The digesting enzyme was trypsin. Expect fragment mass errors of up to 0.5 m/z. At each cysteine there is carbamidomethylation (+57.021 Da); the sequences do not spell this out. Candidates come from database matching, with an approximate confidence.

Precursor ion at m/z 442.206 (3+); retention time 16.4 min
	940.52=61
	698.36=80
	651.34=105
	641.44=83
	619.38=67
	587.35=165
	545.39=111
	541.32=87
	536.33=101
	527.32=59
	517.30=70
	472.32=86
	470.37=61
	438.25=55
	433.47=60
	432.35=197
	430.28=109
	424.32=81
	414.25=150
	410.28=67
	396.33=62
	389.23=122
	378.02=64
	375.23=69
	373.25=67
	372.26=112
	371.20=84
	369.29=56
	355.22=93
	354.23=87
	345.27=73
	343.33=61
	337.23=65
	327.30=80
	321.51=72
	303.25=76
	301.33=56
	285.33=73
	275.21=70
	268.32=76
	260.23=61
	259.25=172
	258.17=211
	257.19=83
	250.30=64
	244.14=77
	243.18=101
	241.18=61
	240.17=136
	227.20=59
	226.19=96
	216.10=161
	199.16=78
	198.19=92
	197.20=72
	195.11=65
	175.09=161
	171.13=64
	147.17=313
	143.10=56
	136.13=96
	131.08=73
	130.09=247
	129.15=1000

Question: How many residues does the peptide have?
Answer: 11 residues.

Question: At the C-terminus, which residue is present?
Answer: Lysine, symbol K.

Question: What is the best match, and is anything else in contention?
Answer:
  SSKELEDM(+15.99)NQK, 99%

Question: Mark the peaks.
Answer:
129.15 → y1-H2O
147.17 → y1
175.09 → b2
257.19 → y2-H2O
258.17 → y2-NH3
303.25 → b3
371.20 → y3-H2O
372.26 → y3-NH3
389.23 → y3
414.25 → b4-H2O
432.35 → b4
433.47 → b4+i
527.32 → b5-H2O
536.33 → y4
545.39 → b5
619.38 → y10²⁺
651.34 → y5

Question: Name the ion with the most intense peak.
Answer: Ion: y1-H2O. m/z: 129.15. Corresponds to the last residue (K), charge 1+ after loss of water.